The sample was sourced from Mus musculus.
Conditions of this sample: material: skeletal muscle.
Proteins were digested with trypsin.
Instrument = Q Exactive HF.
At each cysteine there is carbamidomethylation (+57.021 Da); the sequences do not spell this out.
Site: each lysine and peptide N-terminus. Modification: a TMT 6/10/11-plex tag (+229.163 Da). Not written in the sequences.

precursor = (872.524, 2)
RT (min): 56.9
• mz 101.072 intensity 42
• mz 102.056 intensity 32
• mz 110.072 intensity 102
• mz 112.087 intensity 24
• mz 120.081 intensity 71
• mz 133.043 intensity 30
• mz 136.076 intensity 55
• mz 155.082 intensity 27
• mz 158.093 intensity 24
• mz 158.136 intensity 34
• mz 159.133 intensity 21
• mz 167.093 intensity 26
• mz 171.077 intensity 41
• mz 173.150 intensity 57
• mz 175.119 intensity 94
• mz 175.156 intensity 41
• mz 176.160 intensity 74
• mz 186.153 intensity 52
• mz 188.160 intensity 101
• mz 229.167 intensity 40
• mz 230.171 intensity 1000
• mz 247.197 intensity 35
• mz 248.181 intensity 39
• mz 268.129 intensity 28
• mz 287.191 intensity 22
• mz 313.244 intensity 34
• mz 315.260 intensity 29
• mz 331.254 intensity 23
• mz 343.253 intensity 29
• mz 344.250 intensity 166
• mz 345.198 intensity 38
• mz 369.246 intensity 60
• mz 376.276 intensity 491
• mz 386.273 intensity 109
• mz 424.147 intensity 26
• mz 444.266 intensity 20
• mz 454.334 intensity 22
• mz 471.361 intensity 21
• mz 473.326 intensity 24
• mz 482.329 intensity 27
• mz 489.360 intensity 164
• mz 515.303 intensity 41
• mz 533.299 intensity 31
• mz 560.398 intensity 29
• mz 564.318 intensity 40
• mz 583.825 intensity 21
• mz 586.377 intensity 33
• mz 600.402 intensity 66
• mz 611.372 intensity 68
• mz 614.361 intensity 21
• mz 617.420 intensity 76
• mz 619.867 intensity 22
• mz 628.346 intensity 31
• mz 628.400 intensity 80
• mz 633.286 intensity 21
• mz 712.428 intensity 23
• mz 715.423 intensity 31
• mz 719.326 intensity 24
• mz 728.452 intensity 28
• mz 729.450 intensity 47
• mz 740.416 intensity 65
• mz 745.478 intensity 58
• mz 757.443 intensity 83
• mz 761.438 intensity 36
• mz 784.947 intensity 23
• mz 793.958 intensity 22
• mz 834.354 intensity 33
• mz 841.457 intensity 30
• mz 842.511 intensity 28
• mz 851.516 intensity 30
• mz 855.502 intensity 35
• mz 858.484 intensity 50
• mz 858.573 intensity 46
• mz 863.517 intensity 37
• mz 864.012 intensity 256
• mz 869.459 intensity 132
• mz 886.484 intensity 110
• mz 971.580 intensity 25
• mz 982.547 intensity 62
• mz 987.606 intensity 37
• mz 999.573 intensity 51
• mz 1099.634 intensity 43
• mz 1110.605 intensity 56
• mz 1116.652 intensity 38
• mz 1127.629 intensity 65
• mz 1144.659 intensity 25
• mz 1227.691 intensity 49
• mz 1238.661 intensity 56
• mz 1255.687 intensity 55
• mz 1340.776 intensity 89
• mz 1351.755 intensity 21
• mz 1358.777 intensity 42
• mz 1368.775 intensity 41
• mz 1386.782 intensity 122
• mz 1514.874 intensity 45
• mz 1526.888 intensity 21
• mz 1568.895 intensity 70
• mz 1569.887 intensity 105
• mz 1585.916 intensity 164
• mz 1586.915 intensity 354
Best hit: RLEEELQQLK
Estimated confidence: confident
Modified residues: only the fixed ones
Elemental formula: C71[13C]8H136N18[15N]2O23
Theoretical neutral mass: 1743.0296 Da
Intensity explained: 56%
Bonds covered: 8 of 9
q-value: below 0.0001
Ions assigned: {"101.072": "Imm-Q", "102.056": "Imm-E", "112.087": "Imm-R-NH3", "230.171": "cleaved tag", "376.276": "y1", "386.273": "b1", "471.361": "a2", "482.329": "b2-NH3", "489.360": "y2", "564.318": "b7++", "600.402": "a3", "611.372": "b3-NH3", "617.420": "y3", "628.346": "b8++", "628.400": "b3", "728.452": "y4-NH3", "729.450": "a4", "740.416": "b4-NH3", "745.478": "y4", "757.443": "b4", "858.573": "y5", "863.517": "parent-H2O++", "864.012": "parent-NH3++", "869.459": "b5-NH3", "886.484": "b5", "971.580": "a6", "982.547": "b6-NH3", "987.606": "y6", "999.573": "b6", "1099.634": "y7-NH3", "1110.605": "b7-NH3", "1116.652": "y7", "1127.629": "b7", "1227.691": "y8-H2O", "1238.661": "b8-NH3", "1255.687": "b8", "1340.776": "y9-H2O", "1351.755": "b9-NH3", "1358.777": "y9", "1368.775": "b9"}